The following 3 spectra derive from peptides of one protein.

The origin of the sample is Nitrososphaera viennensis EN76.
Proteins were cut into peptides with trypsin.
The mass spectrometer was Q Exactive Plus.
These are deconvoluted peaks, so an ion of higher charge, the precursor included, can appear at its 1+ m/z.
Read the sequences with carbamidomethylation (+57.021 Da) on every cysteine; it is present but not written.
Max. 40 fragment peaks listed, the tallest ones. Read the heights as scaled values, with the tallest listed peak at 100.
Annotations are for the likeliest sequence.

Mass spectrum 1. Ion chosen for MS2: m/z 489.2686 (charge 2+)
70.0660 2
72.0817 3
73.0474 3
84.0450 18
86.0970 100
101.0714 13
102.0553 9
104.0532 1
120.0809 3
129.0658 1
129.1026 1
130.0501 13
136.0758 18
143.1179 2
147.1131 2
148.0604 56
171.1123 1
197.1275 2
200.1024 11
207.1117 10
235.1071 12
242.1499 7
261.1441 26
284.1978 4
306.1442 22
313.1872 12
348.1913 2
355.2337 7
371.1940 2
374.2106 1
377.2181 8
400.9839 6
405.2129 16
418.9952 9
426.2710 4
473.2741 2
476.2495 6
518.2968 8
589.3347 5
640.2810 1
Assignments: y1 148.0604 | y2 261.1441 | b2 235.1071 | b3 306.1442 | b4 405.2129 | b5 518.2968 | b6 589.3347 | y1-H2O 130.0501 | y3-H2O 371.1940 | a2 207.1117 | a4 377.2181 | internal-AV-CO 143.1179 | internal-AV 171.1123 | internal-AQ 200.1024 | internal-QL 242.1499 | internal-AVI 284.1978 | internal-IAQ 313.1872 | internal-AAVI 355.2337 | internal-IAQL 426.2710 | imm(V) 72.0817 | imm(E-H2O) 84.0450 | imm(L/I) 86.0970 | imm(Q) 101.0714 | imm(E) 102.0553 | imm(Y) 136.0758
Putative peptide: YAAVIAQLE
Estimated probability: 99%
Next best: nothing close

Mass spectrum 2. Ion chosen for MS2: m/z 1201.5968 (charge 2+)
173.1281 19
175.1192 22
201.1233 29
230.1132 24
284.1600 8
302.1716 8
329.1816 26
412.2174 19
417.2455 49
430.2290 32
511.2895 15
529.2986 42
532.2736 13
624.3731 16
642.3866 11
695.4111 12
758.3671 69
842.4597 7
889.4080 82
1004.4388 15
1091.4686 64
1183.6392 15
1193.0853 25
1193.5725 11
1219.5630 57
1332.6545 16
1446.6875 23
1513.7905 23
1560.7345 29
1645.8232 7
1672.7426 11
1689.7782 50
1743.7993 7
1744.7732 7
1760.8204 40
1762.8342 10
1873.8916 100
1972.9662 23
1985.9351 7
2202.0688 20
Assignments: y1 175.1192 | y3 417.2455 | y4 532.2736 | y6 758.3671 | y7 889.4080 | y8 1004.4388 | y9 1091.4686 | y10 1219.5630 | y11 1332.6545 | y12 1446.6875 | y13 1560.7345 | y14 1689.7782 | y15 1760.8204 | y16 1873.8916 | y17 1972.9662 | y19 2202.0688 | b2 201.1233 | b3 302.1716 | b4 430.2290 | b5 529.2986 | b6 642.3866 | b8 842.4597 | b11 1183.6392 | b14 1513.7905 | b18 1985.9351 | y14-NH3 1672.7426 | y15-NH3 1743.7993 | b3-H2O 284.1600 | b4-H2O 412.2174 | b5-H2O 511.2895 | b6-H2O 624.3731 | b7-H2O 695.4111 | a2 173.1281 | p-NH3^2 1193.0853 | internal-TQ 230.1132 | internal-VTQ 329.1816
Putative peptide: TVTQVLAENNIKSDMPEDLER
Estimated probability: 99%
Next best: nothing close

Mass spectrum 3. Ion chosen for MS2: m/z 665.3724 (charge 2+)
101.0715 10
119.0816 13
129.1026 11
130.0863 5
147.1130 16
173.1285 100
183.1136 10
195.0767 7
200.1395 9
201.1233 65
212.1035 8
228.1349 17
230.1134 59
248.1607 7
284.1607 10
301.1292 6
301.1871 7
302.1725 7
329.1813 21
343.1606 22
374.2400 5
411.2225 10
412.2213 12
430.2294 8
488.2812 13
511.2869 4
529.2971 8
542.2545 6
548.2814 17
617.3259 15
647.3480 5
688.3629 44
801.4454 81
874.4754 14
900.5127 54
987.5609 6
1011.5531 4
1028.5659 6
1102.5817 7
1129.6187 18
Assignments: y1 147.1130 | y3 374.2400 | y4 488.2812 | y5 617.3259 | y6 688.3629 | y7 801.4454 | y8 900.5127 | y9 1028.5659 | y10 1129.6187 | b2 201.1233 | b3 302.1725 | b4 430.2294 | b5 529.2971 | y1-H2O 129.1026 | y1-NH3 130.0863 | y9-NH3 1011.5531 | b2-H2O 183.1136 | b3-H2O 284.1607 | b4-H2O 412.2213 | b5-H2O 511.2869 | a2 173.1285 | internal-QV-CO 200.1395 | internal-TQ-H2O 212.1035 | internal-QV 228.1349 | internal-TQ 230.1134 | internal-VTQ 329.1813 | imm(Q) 101.0715
Putative peptide: TVTQVLAENNIK
Estimated probability: 99%
Next best: nothing close

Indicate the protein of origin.
Small ribosomal subunit protein uS15 (rps15p, A0A060HM48).

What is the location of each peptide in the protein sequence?
TVTQVLAENNIK (70-81), TVTQVLAENNIKSDMPEDLER (70-90), YAAVIAQLE (141-149).

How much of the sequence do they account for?
Of 149 residues, they cover 30 (20%).